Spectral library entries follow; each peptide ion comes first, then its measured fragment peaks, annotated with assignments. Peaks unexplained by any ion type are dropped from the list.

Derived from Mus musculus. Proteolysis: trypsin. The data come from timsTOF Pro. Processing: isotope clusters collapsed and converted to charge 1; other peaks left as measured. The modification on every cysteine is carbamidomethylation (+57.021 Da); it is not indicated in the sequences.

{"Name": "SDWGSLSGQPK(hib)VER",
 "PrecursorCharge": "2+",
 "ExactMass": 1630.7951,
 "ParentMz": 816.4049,
 "mz_array": [1631.801, 714.415, 986.525, 918.397, 899.500, 733.317, 628.276, 715.373, 1099.606, 533.197, 715.301, 900.389, 446.164, 842.484, 646.283, 1243.653, 1328.656, 1186.630, 359.136, 345.179],
 "intensity_array": [100, 29, 17, 16, 14, 10, 7, 7, 6, 5, 3, 2, 2, 2, 2, 2, 1, 1, 1, 1],
 "ann": ["parent", "y5", "y8", "b9", "y7", "b7", "b6-H2O", "y12^2+", "y9", "b5", "b7-H2O", "b9-H2O", "b4", "y6", "b6", "y11", "b12", "y10", "internal DWG", "internal GSLS"]}
Conf.: 90%